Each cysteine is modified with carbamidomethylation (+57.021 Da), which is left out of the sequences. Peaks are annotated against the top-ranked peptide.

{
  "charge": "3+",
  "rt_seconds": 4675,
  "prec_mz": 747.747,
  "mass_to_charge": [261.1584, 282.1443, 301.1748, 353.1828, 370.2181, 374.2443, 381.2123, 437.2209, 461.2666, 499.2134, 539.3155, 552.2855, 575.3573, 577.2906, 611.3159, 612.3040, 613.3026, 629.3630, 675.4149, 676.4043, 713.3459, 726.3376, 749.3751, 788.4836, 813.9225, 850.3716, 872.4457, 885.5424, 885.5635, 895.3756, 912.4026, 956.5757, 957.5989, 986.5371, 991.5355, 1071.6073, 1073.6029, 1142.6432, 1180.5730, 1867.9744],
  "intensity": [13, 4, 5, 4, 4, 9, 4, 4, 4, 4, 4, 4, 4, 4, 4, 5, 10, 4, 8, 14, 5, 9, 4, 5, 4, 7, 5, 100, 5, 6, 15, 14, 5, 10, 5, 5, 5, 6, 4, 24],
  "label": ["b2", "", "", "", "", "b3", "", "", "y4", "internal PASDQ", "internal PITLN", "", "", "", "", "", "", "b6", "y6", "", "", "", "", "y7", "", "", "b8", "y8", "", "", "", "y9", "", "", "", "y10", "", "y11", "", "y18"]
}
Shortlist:
1. FLLPASDQLNADAPITLNSLK | 99%
Modifications: none | Elemental formula: C101H165N25O32 | Bonds covered: 11 of 20 | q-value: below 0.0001 | Residues whose order the peaks leave open: F1-L2, P4-S6, D7-Q8, L9-N10, T16-L17, N18-K21

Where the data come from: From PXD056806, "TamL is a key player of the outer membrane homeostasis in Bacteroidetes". Sample organism: Flavobacterium johnsoniae. The study asks what the TamA-like lipoprotein TamL does in the Bacteroidota Flavobacterium johnsoniae, using an IPTG-controlled TamL depletion strain. Cells were grown with IPTG (TamL expressed) or without it (TamL depleted), and outer membrane fractions and outer membrane vesicles were compared by label-free proteomics, with lipidomics and pull-downs as further analyses. Conditions of this sample: medium: CYE medium. The sample was digested using trypsin. The experiment used timsTOF Pro as its mass spectrometer.